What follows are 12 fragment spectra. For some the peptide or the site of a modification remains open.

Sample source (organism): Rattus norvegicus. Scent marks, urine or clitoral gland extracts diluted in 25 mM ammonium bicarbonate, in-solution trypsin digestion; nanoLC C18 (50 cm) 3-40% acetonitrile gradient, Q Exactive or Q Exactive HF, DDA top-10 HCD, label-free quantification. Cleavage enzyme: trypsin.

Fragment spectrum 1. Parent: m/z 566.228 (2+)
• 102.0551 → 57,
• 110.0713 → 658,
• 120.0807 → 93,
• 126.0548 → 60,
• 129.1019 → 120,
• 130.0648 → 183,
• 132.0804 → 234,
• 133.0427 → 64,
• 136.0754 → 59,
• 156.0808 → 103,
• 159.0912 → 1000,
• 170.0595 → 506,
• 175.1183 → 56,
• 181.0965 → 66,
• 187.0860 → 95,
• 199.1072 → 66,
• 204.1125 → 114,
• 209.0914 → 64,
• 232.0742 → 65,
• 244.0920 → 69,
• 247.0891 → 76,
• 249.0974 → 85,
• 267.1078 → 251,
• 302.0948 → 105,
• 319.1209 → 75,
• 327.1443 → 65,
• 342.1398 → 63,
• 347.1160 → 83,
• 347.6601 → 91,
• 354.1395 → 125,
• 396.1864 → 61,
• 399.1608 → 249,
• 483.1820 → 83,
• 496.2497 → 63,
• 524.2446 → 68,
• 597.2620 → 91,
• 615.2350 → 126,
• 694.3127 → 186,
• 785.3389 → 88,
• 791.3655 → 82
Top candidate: WC[Carbamidomethyl]AVSEHEN
Certainty: about even, 50%
Alternatives: n/a
Interpreted peaks:
• 102.0551 → 57 "immonium E",
• 110.0713 → 658 "immonium H",
• 120.0807 → 93 "?",
• 126.0548 → 60 "?",
• 129.1019 → 120 "?",
• 130.0648 → 183 "?",
• 132.0804 → 234 "?",
• 133.0427 → 64 "immonium C(cam)",
• 136.0754 → 59 "?",
• 156.0808 → 103 "?",
• 159.0912 → 1000 "immonium W",
• 170.0595 → 506 "?",
• 175.1183 → 56 "?",
• 181.0965 → 66 "?",
• 187.0860 → 95 "?",
• 199.1072 → 66 "?",
• 204.1125 → 114 "?",
• 209.0914 → 64 "?",
• 232.0742 → 65 "int C[Carbamidomethyl]A",
• 244.0920 → 69 "y2-18",
• 247.0891 → 76 "?",
• 249.0974 → 85 "int EH-18",
• 267.1078 → 251 "int EH",
• 302.0948 → 105 "?",
• 319.1209 → 75 "a2",
• 327.1443 → 65 "?",
• 342.1398 → 63 "?",
• 347.1160 → 83 "b2",
• 347.6601 → 91 "?",
• 354.1395 → 125 "int SEH",
• 396.1864 → 61 "?",
• 399.1608 → 249 "y3",
• 483.1820 → 83 "int SEHE",
• 496.2497 → 63 "?",
• 524.2446 → 68 "?",
• 597.2620 → 91 "?",
• 615.2350 → 126 "y5",
• 694.3127 → 186 "?",
• 785.3389 → 88 "y7",
• 791.3655 → 82 "?"

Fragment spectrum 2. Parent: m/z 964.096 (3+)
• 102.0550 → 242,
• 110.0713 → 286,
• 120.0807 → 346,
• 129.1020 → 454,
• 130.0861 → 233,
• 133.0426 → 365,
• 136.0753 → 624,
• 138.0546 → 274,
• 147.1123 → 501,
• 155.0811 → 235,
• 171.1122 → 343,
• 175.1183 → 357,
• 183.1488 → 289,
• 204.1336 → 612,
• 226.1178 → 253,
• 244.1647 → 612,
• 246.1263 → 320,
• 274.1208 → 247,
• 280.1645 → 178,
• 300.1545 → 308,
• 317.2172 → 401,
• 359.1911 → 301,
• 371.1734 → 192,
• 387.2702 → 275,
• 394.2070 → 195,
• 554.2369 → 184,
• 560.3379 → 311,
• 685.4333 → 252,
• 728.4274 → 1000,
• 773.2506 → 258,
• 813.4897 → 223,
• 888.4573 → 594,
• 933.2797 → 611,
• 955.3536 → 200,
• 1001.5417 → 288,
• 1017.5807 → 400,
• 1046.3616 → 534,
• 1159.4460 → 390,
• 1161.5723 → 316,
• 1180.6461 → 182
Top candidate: [Carbamidomethyl]-SEC[Carbamidomethyl]SHDC[Carbamidomethyl]ILTSDGPLC[Carbamidomethyl]IC[Carbamidomethyl]PAGSVLGK
Certainty: less likely, 30%
Alternatives: n/a
Interpreted peaks:
• 102.0550 → 242 "immonium E",
• 110.0713 → 286 "immonium H",
• 120.0807 → 346 "?",
• 129.1020 → 454 "y1-18",
• 130.0861 → 233 "y1-17",
• 133.0426 → 365 "immonium C(cam)",
• 136.0753 → 624 "?",
• 138.0546 → 274 "?",
• 147.1123 → 501 "y1",
• 155.0811 → 235 "int GP",
• 171.1122 → 343 "int LG",
• 175.1183 → 357 "?",
• 183.1488 → 289 "?",
• 204.1336 → 612 "y2",
• 226.1178 → 253 "int PAG",
• 244.1647 → 612 "?",
• 246.1263 → 320 "int C[Carbamidomethyl]I-28",
• 274.1208 → 247 "int C[Carbamidomethyl]I",
• 280.1645 → 178 "?",
• 300.1545 → 308 "?",
• 317.2172 → 401 "y3",
• 359.1911 → 301 "?",
• 371.1734 → 192 "int PLC[Carbamidomethyl]",
• 387.2702 → 275 "?",
• 394.2070 → 195 "?",
• 554.2369 → 184 "?",
• 560.3379 → 311 "y6",
• 685.4333 → 252 "?",
• 728.4274 → 1000 "y8",
• 773.2506 → 258 "b6",
• 813.4897 → 223 "?",
• 888.4573 → 594 "y9",
• 933.2797 → 611 "b7",
• 955.3536 → 200 "?",
• 1001.5417 → 288 "y10",
• 1017.5807 → 400 "?",
• 1046.3616 → 534 "b8",
• 1159.4460 → 390 "b9",
• 1161.5723 → 316 "y11",
• 1180.6461 → 182 "?"

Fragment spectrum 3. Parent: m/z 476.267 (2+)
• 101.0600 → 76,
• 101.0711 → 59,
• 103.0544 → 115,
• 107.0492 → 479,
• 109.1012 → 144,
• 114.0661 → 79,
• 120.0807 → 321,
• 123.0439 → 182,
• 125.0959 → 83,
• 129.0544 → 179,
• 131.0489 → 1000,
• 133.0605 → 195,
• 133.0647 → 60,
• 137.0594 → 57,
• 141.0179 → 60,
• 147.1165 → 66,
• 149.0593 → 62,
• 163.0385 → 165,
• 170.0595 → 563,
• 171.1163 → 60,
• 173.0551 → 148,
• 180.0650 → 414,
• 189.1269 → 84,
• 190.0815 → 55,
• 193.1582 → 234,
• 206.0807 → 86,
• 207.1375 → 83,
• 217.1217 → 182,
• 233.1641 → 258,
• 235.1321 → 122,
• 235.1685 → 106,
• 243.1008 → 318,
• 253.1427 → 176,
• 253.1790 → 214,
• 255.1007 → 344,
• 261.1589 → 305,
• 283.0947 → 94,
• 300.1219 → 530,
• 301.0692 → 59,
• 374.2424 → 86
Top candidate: FLIFLQGN
Certainty: about even, 50%
Alternatives: n/a
Interpreted peaks:
• 101.0600 → 76 "?",
• 101.0711 → 59 "immonium Q",
• 103.0544 → 115 "?",
• 107.0492 → 479 "?",
• 109.1012 → 144 "?",
• 114.0661 → 79 "?",
• 120.0807 → 321 "immonium F",
• 123.0439 → 182 "?",
• 125.0959 → 83 "?",
• 129.0544 → 179 "?",
• 131.0489 → 1000 "?",
• 133.0605 → 195 "y1",
• 133.0647 → 60 "?",
• 137.0594 → 57 "?",
• 141.0179 → 60 "?",
• 147.1165 → 66 "?",
• 149.0593 → 62 "?",
• 163.0385 → 165 "?",
• 170.0595 → 563 "?",
• 171.1163 → 60 "?",
• 173.0551 → 148 "y2-17",
• 180.0650 → 414 "?",
• 189.1269 → 84 "?",
• 190.0815 → 55 "y2",
• 193.1582 → 234 "?",
• 206.0807 → 86 "?",
• 207.1375 → 83 "?",
• 217.1217 → 182 "?",
• 233.1641 → 258 "a2",
• 235.1321 → 122 "?",
• 235.1685 → 106 "?",
• 243.1008 → 318 "?",
• 253.1427 → 176 "?",
• 253.1790 → 214 "?",
• 255.1007 → 344 "?",
• 261.1589 → 305 "b2",
• 283.0947 → 94 "?",
• 300.1219 → 530 "?",
• 301.0692 → 59 "?",
• 374.2424 → 86 "b3"

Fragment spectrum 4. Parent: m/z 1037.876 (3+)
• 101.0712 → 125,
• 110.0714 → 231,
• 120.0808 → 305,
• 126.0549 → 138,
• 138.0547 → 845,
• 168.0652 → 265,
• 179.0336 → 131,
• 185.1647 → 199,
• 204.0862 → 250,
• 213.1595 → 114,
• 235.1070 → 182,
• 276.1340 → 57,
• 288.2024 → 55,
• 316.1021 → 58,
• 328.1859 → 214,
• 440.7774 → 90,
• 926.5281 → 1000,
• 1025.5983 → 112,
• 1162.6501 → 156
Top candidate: VLDFQQNTN[Deamidated]GIGQVSFSIHVPPTITELR
Certainty: about even, 45%
Alternatives: VLDFQQN[Deamidated]TNGIGQVSFSIHVPPTITELR, less likely, 10%
Interpreted peaks for the first candidate:
• 101.0712 → 125 "immonium Q",
• 110.0714 → 231 "immonium H",
• 120.0808 → 305 "immonium F",
• 126.0549 → 138 "?",
• 138.0547 → 845 "?",
• 168.0652 → 265 "?",
• 179.0336 → 131 "?",
• 185.1647 → 199 "a2",
• 204.0862 → 250 "?",
• 213.1595 → 114 "b2",
• 235.1070 → 182 "int SF",
• 276.1340 → 57 "int FQ",
• 288.2024 → 55 "y2",
• 316.1021 → 58 "?",
• 328.1859 → 214 "b3",
• 440.7774 → 90 "?",
• 926.5281 → 1000 "y8",
• 1025.5983 → 112 "y9",
• 1162.6501 → 156 "y10"

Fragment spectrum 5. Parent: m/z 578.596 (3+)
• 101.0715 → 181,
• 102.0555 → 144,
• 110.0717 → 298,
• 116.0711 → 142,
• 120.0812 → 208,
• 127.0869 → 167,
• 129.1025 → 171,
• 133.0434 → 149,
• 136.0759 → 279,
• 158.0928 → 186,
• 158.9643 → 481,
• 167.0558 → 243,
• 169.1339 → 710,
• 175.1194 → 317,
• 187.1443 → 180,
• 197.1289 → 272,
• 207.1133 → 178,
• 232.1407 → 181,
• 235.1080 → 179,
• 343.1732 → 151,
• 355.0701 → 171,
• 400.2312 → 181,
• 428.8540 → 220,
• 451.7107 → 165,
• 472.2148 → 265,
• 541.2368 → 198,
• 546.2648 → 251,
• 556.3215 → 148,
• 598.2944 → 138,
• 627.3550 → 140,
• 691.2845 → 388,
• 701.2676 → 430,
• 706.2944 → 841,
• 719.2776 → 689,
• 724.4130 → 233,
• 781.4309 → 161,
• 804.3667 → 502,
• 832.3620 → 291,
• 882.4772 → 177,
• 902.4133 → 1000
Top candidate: [Carbamidomethyl]-REEC[Carbamidomethyl]SIPVC[Carbamidomethyl]GQEGR
Certainty: more likely than not, 65%
Alternatives: n/a
Interpreted peaks:
• 101.0715 → 181 "immonium Q",
• 102.0555 → 144 "immonium E",
• 110.0717 → 298 "?",
• 116.0711 → 142 "?",
• 120.0812 → 208 "?",
• 127.0869 → 167 "?",
• 129.1025 → 171 "?",
• 133.0434 → 149 "immonium C(cam)",
• 136.0759 → 279 "?",
• 158.0928 → 186 "y1-17",
• 158.9643 → 481 "?",
• 167.0558 → 243 "?",
• 169.1339 → 710 "int PV-28",
• 175.1194 → 317 "y1",
• 187.1443 → 180 "?",
• 197.1289 → 272 "int PV",
• 207.1133 → 178 "?",
• 232.1407 → 181 "y2",
• 235.1080 → 179 "?",
• 343.1732 → 151 "b2",
• 355.0701 → 171 "?",
• 400.2312 → 181 "?",
• 428.8540 → 220 "?",
• 451.7107 → 165 "y8(2+)",
• 472.2148 → 265 "b3",
• 541.2368 → 198 "?",
• 546.2648 → 251 "y5",
• 556.3215 → 148 "?",
• 598.2944 → 138 "?",
• 627.3550 → 140 "?",
• 691.2845 → 388 "a5",
• 701.2676 → 430 "b5-18",
• 706.2944 → 841 "y6",
• 719.2776 → 689 "b5",
• 724.4130 → 233 "?",
• 781.4309 → 161 "?",
• 804.3667 → 502 "a6",
• 832.3620 → 291 "b6",
• 882.4772 → 177 "?",
• 902.4133 → 1000 "y8"

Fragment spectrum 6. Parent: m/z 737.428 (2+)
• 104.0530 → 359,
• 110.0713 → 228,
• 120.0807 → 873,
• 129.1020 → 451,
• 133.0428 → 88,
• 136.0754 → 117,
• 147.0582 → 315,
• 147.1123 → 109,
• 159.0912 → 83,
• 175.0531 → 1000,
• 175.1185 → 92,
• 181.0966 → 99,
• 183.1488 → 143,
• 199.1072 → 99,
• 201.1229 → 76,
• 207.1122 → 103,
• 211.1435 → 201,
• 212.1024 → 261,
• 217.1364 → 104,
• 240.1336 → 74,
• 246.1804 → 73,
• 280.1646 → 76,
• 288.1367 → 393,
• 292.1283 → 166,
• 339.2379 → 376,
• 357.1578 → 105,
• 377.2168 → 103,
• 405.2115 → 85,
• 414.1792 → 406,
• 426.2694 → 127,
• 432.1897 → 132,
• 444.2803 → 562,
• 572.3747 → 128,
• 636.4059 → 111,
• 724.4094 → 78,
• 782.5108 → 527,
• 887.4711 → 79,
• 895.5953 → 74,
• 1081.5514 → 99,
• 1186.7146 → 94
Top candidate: [Carbamyl]-MLSGFIPLKPTVK
Certainty: highly likely, 90%
Alternatives: n/a
Matched intensity: 82%
Interpreted peaks:
• 104.0530 → 359 "immonium M",
• 110.0713 → 228 "?",
• 120.0807 → 873 "immonium F",
• 129.1020 → 451 "y1-18",
• 133.0428 → 88 "?",
• 136.0754 → 117 "?",
• 147.0582 → 315 "a1",
• 147.1123 → 109 "y1",
• 159.0912 → 83 "?",
• 175.0531 → 1000 "b1",
• 175.1185 → 92 "?",
• 181.0966 → 99 "int PT-18",
• 183.1488 → 143 "int IP-28",
• 199.1072 → 99 "int PT",
• 201.1229 → 76 "int LS",
• 207.1122 → 103 "?",
• 211.1435 → 201 "int IP",
• 212.1024 → 261 "?",
• 217.1364 → 104 "?",
• 240.1336 → 74 "?",
• 246.1804 → 73 "y2",
• 280.1646 → 76 "?",
• 288.1367 → 393 "b2",
• 292.1283 → 166 "int SGF",
• 339.2379 → 376 "int PLK",
• 357.1578 → 105 "b3-18",
• 377.2168 → 103 "?",
• 405.2115 → 85 "int LSGF",
• 414.1792 → 406 "b4-18",
• 426.2694 → 127 "y4-18",
• 432.1897 → 132 "b4",
• 444.2803 → 562 "y4",
• 572.3747 → 128 "y5",
• 636.4059 → 111 "int PLKPTV",
• 724.4094 → 78 "?",
• 782.5108 → 527 "y7",
• 887.4711 → 79 "?",
• 895.5953 → 74 "y8",
• 1081.5514 → 99 "?",
• 1186.7146 → 94 "y11"

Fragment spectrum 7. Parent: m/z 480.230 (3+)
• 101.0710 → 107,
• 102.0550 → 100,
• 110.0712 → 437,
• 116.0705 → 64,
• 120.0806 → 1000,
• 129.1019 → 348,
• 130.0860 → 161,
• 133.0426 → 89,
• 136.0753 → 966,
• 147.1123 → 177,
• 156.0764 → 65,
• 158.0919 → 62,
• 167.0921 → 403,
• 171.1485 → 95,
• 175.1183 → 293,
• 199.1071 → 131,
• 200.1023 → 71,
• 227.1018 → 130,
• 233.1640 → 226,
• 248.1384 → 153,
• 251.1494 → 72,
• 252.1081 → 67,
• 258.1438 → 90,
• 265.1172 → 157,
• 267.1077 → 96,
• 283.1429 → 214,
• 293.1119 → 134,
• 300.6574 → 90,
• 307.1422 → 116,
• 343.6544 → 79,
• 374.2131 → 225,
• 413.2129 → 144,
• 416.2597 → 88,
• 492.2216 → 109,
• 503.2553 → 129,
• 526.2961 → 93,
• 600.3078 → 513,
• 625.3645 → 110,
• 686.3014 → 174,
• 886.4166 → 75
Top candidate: IFYETVH[Carbamidomethyl]GQC[Carbamidomethyl]K
Certainty: more likely than not, 75%
Alternatives: n/a
Interpreted peaks:
• 101.0710 → 107 "immonium Q",
• 102.0550 → 100 "immonium E",
• 110.0712 → 437 "immonium H",
• 116.0705 → 64 "?",
• 120.0806 → 1000 "immonium F",
• 129.1019 → 348 "y1-18",
• 130.0860 → 161 "y1-17",
• 133.0426 → 89 "immonium C(cam)",
• 136.0753 → 966 "immonium Y",
• 147.1123 → 177 "y1",
• 156.0764 → 65 "?",
• 158.0919 → 62 "?",
• 167.0921 → 403 "?",
• 171.1485 → 95 "?",
• 175.1183 → 293 "?",
• 199.1071 → 131 "?",
• 200.1023 → 71 "?",
• 227.1018 → 130 "?",
• 233.1640 → 226 "a2",
• 248.1384 → 153 "?",
• 251.1494 → 72 "?",
• 252.1081 → 67 "int H[Carbamidomethyl]G",
• 258.1438 → 90 "?",
• 265.1172 → 157 "int YE-28",
• 267.1077 → 96 "?",
• 283.1429 → 214 "?",
• 293.1119 → 134 "int YE",
• 300.6574 → 90 "?",
• 307.1422 → 116 "y2",
• 343.6544 → 79 "y5(2+)",
• 374.2131 → 225 "?",
• 413.2129 → 144 "?",
• 416.2597 → 88 "?",
• 492.2216 → 109 "y4",
• 503.2553 → 129 "?",
• 526.2961 → 93 "?",
• 600.3078 → 513 "?",
• 625.3645 → 110 "?",
• 686.3014 → 174 "y5",
• 886.4166 → 75 "y7"

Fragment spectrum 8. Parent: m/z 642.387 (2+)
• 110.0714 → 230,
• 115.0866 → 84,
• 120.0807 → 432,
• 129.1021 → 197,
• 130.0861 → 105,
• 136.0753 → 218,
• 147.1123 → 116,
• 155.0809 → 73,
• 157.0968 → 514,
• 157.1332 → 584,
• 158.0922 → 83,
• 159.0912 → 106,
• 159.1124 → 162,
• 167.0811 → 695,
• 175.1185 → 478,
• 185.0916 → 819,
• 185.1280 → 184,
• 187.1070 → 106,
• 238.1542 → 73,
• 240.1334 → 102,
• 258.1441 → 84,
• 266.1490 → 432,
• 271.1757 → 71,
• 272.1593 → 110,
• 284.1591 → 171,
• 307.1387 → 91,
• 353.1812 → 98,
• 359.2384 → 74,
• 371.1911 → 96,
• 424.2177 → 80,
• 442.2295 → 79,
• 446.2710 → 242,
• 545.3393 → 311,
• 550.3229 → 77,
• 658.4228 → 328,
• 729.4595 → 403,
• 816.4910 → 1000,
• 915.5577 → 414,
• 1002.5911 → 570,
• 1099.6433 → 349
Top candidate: ALPSVSALVSALR
Certainty: almost certain, 99%
Alternatives: n/a
Matched intensity: 82%
Interpreted peaks:
• 110.0714 → 230 "?",
• 115.0866 → 84 "?",
• 120.0807 → 432 "?",
• 129.1021 → 197 "?",
• 130.0861 → 105 "?",
• 136.0753 → 218 "?",
• 147.1123 → 116 "?",
• 155.0809 → 73 "?",
• 157.0968 → 514 "int PS-28",
• 157.1332 → 584 "a2",
• 158.0922 → 83 "y1-17",
• 159.0912 → 106 "?",
• 159.1124 → 162 "int SV-28",
• 167.0811 → 695 "int PS-18",
• 175.1185 → 478 "y1",
• 185.0916 → 819 "int PS",
• 185.1280 → 184 "b2",
• 187.1070 → 106 "int SV",
• 238.1542 → 73 "?",
• 240.1334 → 102 "int VSA-18",
• 258.1441 → 84 "int VSA",
• 266.1490 → 432 "int PSV-18",
• 271.1757 → 71 "y2-17",
• 272.1593 → 110 "int SAL",
• 284.1591 → 171 "int PSV",
• 307.1387 → 91 "?",
• 353.1812 → 98 "?",
• 359.2384 → 74 "y3",
• 371.1911 → 96 "int PSVS",
• 424.2177 → 80 "?",
• 442.2295 → 79 "int PSVSA",
• 446.2710 → 242 "y4",
• 545.3393 → 311 "y5",
• 550.3229 → 77 "y11(2+)",
• 658.4228 → 328 "y6",
• 729.4595 → 403 "y7",
• 816.4910 → 1000 "y8",
• 915.5577 → 414 "y9",
• 1002.5911 → 570 "y10",
• 1099.6433 → 349 "y11"

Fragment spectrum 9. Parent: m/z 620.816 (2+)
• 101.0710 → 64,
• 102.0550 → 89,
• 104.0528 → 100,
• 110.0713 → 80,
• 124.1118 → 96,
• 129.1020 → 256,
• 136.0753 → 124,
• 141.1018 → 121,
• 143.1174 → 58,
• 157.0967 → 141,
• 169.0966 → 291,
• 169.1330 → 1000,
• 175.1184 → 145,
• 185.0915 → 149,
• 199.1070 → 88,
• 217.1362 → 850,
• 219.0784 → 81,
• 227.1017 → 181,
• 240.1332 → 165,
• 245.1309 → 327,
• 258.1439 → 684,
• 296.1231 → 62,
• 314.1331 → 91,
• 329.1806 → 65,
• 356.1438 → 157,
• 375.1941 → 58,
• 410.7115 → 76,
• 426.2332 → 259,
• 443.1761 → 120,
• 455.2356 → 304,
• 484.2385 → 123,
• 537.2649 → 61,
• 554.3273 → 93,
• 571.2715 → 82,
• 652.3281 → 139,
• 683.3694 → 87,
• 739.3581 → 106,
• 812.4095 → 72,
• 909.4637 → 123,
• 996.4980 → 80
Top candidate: LMSPEEKPAPAA
Certainty: almost certain, 99%
Alternatives: n/a
Matched intensity: 70%
Interpreted peaks:
• 101.0710 → 64 "?",
• 102.0550 → 89 "immonium E",
• 104.0528 → 100 "immonium M",
• 110.0713 → 80 "?",
• 124.1118 → 96 "?",
• 129.1020 → 256 "?",
• 136.0753 → 124 "?",
• 141.1018 → 121 "int PA-28",
• 143.1174 → 58 "?",
• 157.0967 → 141 "int SP-28",
• 169.0966 → 291 "int PA",
• 169.1330 → 1000 "?",
• 175.1184 → 145 "?",
• 185.0915 → 149 "int SP",
• 199.1070 → 88 "int PE-28",
• 217.1362 → 850 "a2",
• 219.0784 → 81 "int MS",
• 227.1017 → 181 "int PE",
• 240.1332 → 165 "y3-18",
• 245.1309 → 327 "b2",
• 258.1439 → 684 "y3",
• 296.1231 → 62 "int SPE-18",
• 314.1331 → 91 "int SPE",
• 329.1806 → 65 "y4",
• 356.1438 → 157 "int PEE",
• 375.1941 → 58 "?",
• 410.7115 → 76 "?",
• 426.2332 → 259 "y5",
• 443.1761 → 120 "int SPEE",
• 455.2356 → 304 "y9(2+)",
• 484.2385 → 123 "int PEEK",
• 537.2649 → 61 "?",
• 554.3273 → 93 "y6",
• 571.2715 → 82 "?",
• 652.3281 → 139 "int PEEKPA",
• 683.3694 → 87 "y7",
• 739.3581 → 106 "?",
• 812.4095 → 72 "y8",
• 909.4637 → 123 "y9",
• 996.4980 → 80 "y10"

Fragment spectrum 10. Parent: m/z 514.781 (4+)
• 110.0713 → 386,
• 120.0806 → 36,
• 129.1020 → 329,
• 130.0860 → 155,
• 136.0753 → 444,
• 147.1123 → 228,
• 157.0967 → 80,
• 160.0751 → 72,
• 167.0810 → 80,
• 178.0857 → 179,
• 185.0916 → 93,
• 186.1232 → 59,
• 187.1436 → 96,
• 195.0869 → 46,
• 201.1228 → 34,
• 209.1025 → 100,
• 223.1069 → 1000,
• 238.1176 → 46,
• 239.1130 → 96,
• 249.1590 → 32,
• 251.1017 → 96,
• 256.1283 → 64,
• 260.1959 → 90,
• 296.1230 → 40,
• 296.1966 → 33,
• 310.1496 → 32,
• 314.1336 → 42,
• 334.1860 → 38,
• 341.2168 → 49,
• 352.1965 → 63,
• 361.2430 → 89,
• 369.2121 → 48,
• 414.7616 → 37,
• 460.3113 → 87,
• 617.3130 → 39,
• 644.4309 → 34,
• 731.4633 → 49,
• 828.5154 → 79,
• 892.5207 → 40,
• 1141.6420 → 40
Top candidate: SYLTHAGGKPSEPSAIVTIK
Certainty: highly likely, 90%
Alternatives: n/a
Matched intensity: 87%
Interpreted peaks:
• 110.0713 → 386 "immonium H",
• 120.0806 → 36 "?",
• 129.1020 → 329 "y1-18",
• 130.0860 → 155 "y1-17",
• 136.0753 → 444 "immonium Y",
• 147.1123 → 228 "y1",
• 157.0967 → 80 "int PS-28",
• 160.0751 → 72 "?",
• 167.0810 → 80 "int PS-18",
• 178.0857 → 179 "?",
• 185.0916 → 93 "int PS",
• 186.1232 → 59 "int GK",
• 187.1436 → 96 "?",
• 195.0869 → 46 "?",
• 201.1228 → 34 "int VT",
• 209.1025 → 100 "int HA",
• 223.1069 → 1000 "a2",
• 238.1176 → 46 "int PSA-18",
• 239.1130 → 96 "int TH",
• 249.1590 → 32 "?",
• 251.1017 → 96 "b2",
• 256.1283 → 64 "int PSA",
• 260.1959 → 90 "y2",
• 296.1230 → 40 "int PSE-18",
• 296.1966 → 33 "?",
• 310.1496 → 32 "int THA",
• 314.1336 → 42 "int PSE",
• 334.1860 → 38 "int LTH-18",
• 341.2168 → 49 "?",
• 352.1965 → 63 "int LTH",
• 361.2430 → 89 "y3",
• 369.2121 → 48 "int PSAI",
• 414.7616 → 37 "y8(2+)",
• 460.3113 → 87 "y4",
• 617.3130 → 39 "?",
• 644.4309 → 34 "y6",
• 731.4633 → 49 "y7",
• 828.5154 → 79 "y8",
• 892.5207 → 40 "?",
• 1141.6420 → 40 "y11"

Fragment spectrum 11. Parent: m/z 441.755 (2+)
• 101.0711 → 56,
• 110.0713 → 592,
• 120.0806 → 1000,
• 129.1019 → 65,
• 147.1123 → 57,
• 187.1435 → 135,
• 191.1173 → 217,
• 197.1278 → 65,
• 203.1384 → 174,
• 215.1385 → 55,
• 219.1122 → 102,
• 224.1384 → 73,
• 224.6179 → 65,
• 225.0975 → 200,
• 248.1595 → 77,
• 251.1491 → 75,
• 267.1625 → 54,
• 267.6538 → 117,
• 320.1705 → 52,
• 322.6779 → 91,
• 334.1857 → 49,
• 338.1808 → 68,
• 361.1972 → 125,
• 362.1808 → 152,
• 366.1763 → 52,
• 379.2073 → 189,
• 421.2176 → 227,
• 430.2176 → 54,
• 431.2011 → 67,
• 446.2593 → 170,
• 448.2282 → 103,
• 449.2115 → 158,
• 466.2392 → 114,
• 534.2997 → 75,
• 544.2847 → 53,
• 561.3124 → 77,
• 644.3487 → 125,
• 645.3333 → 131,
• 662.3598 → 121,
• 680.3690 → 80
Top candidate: QLHSLTLA
Certainty: about even, 50%
Alternatives: n/a
Interpreted peaks:
• 101.0711 → 56 "a1",
• 110.0713 → 592 "immonium H",
• 120.0806 → 1000 "?",
• 129.1019 → 65 "?",
• 147.1123 → 57 "?",
• 187.1435 → 135 "?",
• 191.1173 → 217 "?",
• 197.1278 → 65 "?",
• 203.1384 → 174 "y2",
• 215.1385 → 55 "?",
• 219.1122 → 102 "?",
• 224.1384 → 73 "b2-18",
• 224.6179 → 65 "b4-18(2+)",
• 225.0975 → 200 "?",
• 248.1595 → 77 "?",
• 251.1491 → 75 "?",
• 267.1625 → 54 "?",
• 267.6538 → 117 "?",
• 320.1705 → 52 "int LHS-18",
• 322.6779 → 91 "?",
• 334.1857 → 49 "?",
• 338.1808 → 68 "int LHS",
• 361.1972 → 125 "b3-18",
• 362.1808 → 152 "b3-17",
• 366.1763 → 52 "?",
• 379.2073 → 189 "b3",
• 421.2176 → 227 "?",
• 430.2176 → 54 "?",
• 431.2011 → 67 "?",
• 446.2593 → 170 "?",
• 448.2282 → 103 "b4-18",
• 449.2115 → 158 "b4-17",
• 466.2392 → 114 "b4",
• 534.2997 → 75 "?",
• 544.2847 → 53 "?",
• 561.3124 → 77 "b5-18",
• 644.3487 → 125 "?",
• 645.3333 → 131 "?",
• 662.3598 → 121 "b6-18",
• 680.3690 → 80 "b6"

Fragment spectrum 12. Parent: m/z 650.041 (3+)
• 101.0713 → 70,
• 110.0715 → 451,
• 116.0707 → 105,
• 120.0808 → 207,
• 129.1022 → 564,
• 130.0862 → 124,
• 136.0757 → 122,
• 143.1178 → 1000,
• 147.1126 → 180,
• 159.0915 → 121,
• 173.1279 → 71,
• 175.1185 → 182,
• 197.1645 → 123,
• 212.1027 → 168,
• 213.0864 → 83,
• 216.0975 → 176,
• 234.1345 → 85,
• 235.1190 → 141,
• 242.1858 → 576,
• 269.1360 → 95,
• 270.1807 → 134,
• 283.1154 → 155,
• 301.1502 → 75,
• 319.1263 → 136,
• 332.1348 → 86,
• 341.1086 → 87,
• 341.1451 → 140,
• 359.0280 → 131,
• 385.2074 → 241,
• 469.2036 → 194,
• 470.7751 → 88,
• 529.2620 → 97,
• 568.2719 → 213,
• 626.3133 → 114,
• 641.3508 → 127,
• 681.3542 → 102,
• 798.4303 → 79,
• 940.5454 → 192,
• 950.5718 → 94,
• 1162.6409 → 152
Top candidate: [Carbamidomethyl]-LVDIKGDPIPNEQVLIK
Certainty: about even, 40%
Alternatives: n/a
Interpreted peaks:
• 101.0713 → 70 "immonium Q",
• 110.0715 → 451 "?",
• 116.0707 → 105 "?",
• 120.0808 → 207 "?",
• 129.1022 → 564 "y1-18",
• 130.0862 → 124 "y1-17",
• 136.0757 → 122 "?",
• 143.1178 → 1000 "a1",
• 147.1126 → 180 "y1",
• 159.0915 → 121 "?",
• 173.1279 → 71 "?",
• 175.1185 → 182 "?",
• 197.1645 → 123 "?",
• 212.1027 → 168 "?",
• 213.0864 → 83 "?",
• 216.0975 → 176 "?",
• 234.1345 → 85 "?",
• 235.1190 → 141 "?",
• 242.1858 → 576 "a2",
• 269.1360 → 95 "?",
• 270.1807 → 134 "b2",
• 283.1154 → 155 "?",
• 301.1502 → 75 "int KGD",
• 319.1263 → 136 "?",
• 332.1348 → 86 "?",
• 341.1086 → 87 "?",
• 341.1451 → 140 "int PNE",
• 359.0280 → 131 "?",
• 385.2074 → 241 "b3",
• 469.2036 → 194 "int PNEQ",
• 470.7751 → 88 "y8(2+)",
• 529.2620 → 97 "?",
• 568.2719 → 213 "int PNEQV",
• 626.3133 → 114 "?",
• 641.3508 → 127 "?",
• 681.3542 → 102 "int PNEQVL",
• 798.4303 → 79 "b7",
• 940.5454 → 192 "y8",
• 950.5718 → 94 "?",
• 1162.6409 → 152 "?"